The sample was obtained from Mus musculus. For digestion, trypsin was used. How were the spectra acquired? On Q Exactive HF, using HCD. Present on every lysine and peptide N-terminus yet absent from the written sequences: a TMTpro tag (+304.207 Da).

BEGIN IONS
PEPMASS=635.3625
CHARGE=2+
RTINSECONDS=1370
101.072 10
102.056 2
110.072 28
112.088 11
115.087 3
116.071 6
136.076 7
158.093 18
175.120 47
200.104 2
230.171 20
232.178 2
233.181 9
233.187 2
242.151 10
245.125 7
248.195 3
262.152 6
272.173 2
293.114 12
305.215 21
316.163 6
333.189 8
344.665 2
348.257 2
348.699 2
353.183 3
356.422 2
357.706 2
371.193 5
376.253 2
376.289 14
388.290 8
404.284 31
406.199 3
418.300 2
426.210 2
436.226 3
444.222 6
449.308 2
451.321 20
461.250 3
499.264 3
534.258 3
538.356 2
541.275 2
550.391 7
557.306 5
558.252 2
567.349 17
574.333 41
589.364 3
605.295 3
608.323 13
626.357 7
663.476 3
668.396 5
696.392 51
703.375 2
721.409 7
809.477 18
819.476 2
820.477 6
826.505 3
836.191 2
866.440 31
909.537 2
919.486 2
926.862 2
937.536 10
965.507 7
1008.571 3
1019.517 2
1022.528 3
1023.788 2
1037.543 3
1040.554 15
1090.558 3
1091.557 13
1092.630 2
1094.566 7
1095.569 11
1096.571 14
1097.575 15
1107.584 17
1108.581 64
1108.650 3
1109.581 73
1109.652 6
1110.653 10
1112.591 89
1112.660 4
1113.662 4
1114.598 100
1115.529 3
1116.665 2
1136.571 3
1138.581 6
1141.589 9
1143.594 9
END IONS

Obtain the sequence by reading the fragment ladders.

The precursor's neutral mass is 1268.710 Da, given m/z 635.3625 and charge 2+.

Start at 19.018 (water plus a proton) and follow the y series from the C-terminus:
y1 175.120: +156.102 = R
y2 262.152: +87.032 = S
y3 333.189: +71.037 = A
y4 461.250: +128.061 = Q
y5 574.333: +113.083 = L/I
y6 703.375: +129.042 = E
y7 866.440: +163.065 = Y
Subtracting the last y ion from MH+: 403.28 = V with the terminal +304.21

Beginning at a proton (1.007), read the b ions from the N-terminus:
b1 404.284: +403.277 = V with the terminal +304.21
b2 567.349: +163.065 = Y
b3 696.392: +129.043 = E
b4 809.477: +113.085 = L/I
b5 937.536: +128.059 = Q
b6 1008.571: +71.035 = A
Beyond the last b ion, up to the whole peptide (MH+, less water): 243.14 = a gap that could be R + S

The match is the peptide VYELQASR. Its calculated mass is 1268.705 Da. The mass differences alone cannot distinguish L from I.

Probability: 0.99
Peak annotations:
mz,ion
175.120,y1
262.152,y2
333.189,y3
461.250,y4
574.333,y5
703.375,y6
866.440,y7
404.284,b1
567.349,b2
696.392,b3
809.477,b4
937.536,b5
1008.571,b6
158.093,y1-17
245.125,y2-17
316.163,y3-17
444.222,y4-17
557.306,y5-17
376.289,a1
668.396,a3
909.537,a5
626.357,p-18^2+
353.183,internal ELQ-18
371.193,internal ELQ
406.199,internal YEL
534.258,internal YELQ
101.072,Q immonium
102.056,E immonium
112.088,R-17 immonium
136.076,Y immonium
305.215,whole tag